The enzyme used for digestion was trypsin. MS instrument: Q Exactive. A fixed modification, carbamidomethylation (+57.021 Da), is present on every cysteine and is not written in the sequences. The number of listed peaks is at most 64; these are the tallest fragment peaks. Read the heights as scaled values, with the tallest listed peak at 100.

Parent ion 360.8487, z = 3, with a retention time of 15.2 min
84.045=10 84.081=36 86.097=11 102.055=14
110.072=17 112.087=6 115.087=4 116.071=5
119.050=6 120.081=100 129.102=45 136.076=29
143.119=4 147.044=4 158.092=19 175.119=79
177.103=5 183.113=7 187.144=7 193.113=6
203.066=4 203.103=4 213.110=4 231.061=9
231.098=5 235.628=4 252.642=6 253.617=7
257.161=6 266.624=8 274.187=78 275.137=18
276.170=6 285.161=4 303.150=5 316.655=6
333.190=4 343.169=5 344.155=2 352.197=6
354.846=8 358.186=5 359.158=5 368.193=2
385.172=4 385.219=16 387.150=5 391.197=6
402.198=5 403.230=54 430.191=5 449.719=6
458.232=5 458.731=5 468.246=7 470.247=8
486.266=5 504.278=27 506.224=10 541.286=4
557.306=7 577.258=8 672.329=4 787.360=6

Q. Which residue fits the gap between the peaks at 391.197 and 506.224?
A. A difference of 115.027 is observed; it matches aspartate (D), residue mass 115.027.

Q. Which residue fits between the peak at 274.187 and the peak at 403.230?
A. Between the peaks lies a gap of 129.043, matching glutamate (E), for which the residue mass is 129.043.

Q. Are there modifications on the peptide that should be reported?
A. Negative.

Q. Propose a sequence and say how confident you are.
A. FKDDATEVR - secure

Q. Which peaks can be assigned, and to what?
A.
m/z 84.05: imm E-H2O
m/z 84.08: imm K-NH3
m/z 102.06: imm E
m/z 112.09: imm R-NH3
m/z 120.08: imm F
m/z 158.09: y_1-NH3
m/z 175.12: y_1
m/z 193.11: y_3-H2O^2
m/z 203.07: internal DD-CO
m/z 203.10: internal TE-CO
m/z 231.06: internal DD
m/z 231.10: internal TE
m/z 252.64: y_4^2
m/z 253.62: b_4^2
m/z 257.16: y_2-NH3
m/z 274.19: y_2
m/z 276.17: b_2
m/z 354.85: p-H2O^3
m/z 359.16: internal KDD
m/z 385.22: y_3-H2O
m/z 391.20: b_3
m/z 403.23: y_3
m/z 430.19: internal KDDA
m/z 458.23: y_8-H2O^2
m/z 458.73: y_8-H2O^2 iso1
m/z 486.27: y_4-H2O
m/z 504.28: y_4
m/z 506.22: b_4
m/z 557.31: y_5-H2O
m/z 577.26: b_5
m/z 672.33: y_6-H2O
m/z 787.36: y_7-H2O

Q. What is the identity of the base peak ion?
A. The ion observed at m/z 120.081 is imm F. It represents the immonium ion of phenylalanine.

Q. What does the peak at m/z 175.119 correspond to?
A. The m/z 175.119 peak is y_1, meaning the last residue (R), charge 1+.

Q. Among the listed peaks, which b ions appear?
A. b2, b3, b4 and b5.